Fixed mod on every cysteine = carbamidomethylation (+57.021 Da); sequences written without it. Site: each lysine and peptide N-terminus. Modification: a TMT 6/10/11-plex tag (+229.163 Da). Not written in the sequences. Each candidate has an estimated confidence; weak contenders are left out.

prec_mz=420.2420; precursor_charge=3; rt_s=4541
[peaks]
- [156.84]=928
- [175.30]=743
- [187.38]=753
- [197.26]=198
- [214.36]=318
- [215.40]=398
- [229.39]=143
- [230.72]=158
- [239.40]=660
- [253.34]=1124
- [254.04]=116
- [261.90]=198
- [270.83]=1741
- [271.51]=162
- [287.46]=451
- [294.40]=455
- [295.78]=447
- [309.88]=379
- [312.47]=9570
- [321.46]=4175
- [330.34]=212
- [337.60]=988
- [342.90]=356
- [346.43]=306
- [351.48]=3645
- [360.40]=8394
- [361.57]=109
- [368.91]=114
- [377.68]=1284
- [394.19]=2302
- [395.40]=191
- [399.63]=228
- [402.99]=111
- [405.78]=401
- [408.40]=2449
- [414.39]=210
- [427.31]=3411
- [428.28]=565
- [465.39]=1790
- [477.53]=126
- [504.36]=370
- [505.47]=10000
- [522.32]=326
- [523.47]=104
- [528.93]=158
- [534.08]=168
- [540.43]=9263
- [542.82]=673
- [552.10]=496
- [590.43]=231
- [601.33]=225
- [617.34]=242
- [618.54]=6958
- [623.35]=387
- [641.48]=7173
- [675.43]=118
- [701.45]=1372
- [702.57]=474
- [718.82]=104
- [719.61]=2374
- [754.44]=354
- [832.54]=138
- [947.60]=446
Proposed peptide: FQITIDHR
Estimated confidence: very high
Formula: C54[13C]4H92N15[15N]O15 | Precursor error: +0.7 ppm | From protein: 60S ribosomal protein L13 (PAPYR_9281, A0ABQ8UEC2) | Location: 93-100 | Organism: Paratrimastix pyriformis | Residues whose order the peaks leave open: F1-Q2
Peak annotations: 505.47 is b2; 312.47 is y2; 540.43 is y4; 360.40 is b4²⁺; 641.48 is y5; 618.54 is b3; 321.46 is y5²⁺; 351.48 is b4-H2O²⁺; 427.31 is y3; 719.61 is b4; 465.39 is b6-H2O²⁺; 270.83 is y4²⁺; 377.68 is y6²⁺; 253.34 is b2²⁺; 156.84 is y2²⁺; 175.30 is y1; 428.28 is y3 M+1; 294.40 is y2-H2O; 947.60 is b6; 754.44 is y6; 214.36 is y3²⁺

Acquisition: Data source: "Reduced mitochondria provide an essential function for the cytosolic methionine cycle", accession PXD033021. Origin (species): Paratrimastix pyriformis. Sample details: material: cells; tmt channels: differential centrifugation subcellular fractions (LOPIT). Proteins were subjected to digestion with trypsin. Mass spectrometer: Orbitrap Fusion. Fragmentation method: CID. Fragment tolerance: 0.5 m/z.